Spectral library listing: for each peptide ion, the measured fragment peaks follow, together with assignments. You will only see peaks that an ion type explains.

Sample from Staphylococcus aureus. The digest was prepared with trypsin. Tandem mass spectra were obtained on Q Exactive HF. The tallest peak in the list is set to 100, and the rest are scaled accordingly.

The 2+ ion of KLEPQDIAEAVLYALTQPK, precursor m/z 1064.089
147.113 20 y1
185.129 10 int IA
215.139 9 int LT
224.176 9 b2-H2O
226.119 26 int PQ
226.155 19 y2-H2O
235.108 7 int YA
242.187 8 b2
244.093 11 int QD
244.166 100 y2
300.156 7 int DIA
341.146 55 int PQD
348.192 10 int LYA
353.219 39 b3-H2O
354.216 19 y3-H2O
355.198 33 y3-NH3
371.229 43 b3
454.230 29 int PQDI
473.273 28 y4
525.268 15 int PQDIA
548.288 23 b10++
586.356 20 y5
597.823 26 b11++
654.309 16 int PQDIAE
654.364 12 b12++
657.393 21 y6
711.369 17 b6
820.457 22 y7
895.491 7 b8
933.542 26 y8
1024.533 11 b9
1032.612 13 y9
1095.569 28 b10
1103.648 17 y10
1194.637 38 b11
1232.690 17 y11
1303.728 36 y12
1307.721 27 b12
1416.812 10 y13
1470.779 9 b13
1531.837 12 y14
1541.823 9 b14
1756.950 29 y16
Confidence in the match: 99%

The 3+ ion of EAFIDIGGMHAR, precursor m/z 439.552
102.055 6 a1
104.053 4 Imm-M
110.072 11 Imm-H
120.081 100 Imm-F
158.093 1 y1-NH3
173.092 14 a2
175.119 10 y1
183.077 6 b2-H2O
191.118 4 int AF-CO
192.112 5 y3++
201.087 4 b2
201.124 49 int ID-CO
209.103 2 int HA
219.113 2 int AF
229.118 8 int ID
233.165 21 int FI-CO
246.156 7 y2
257.632 1 y4++
261.160 3 int FI
286.142 4 y5++
314.653 11 y6++
326.130 1 int GMH
343.162 1 int DIGG
366.189 4 y3-NH3
371.195 3 y7++
376.187 4 int FID
383.150 4 int GGMH
383.215 9 y3
514.256 3 y4
571.277 8 y5
611.271 6 y6-NH3
628.299 55 y6
741.383 9 y7
856.410 12 y8
Confidence in the match: 99%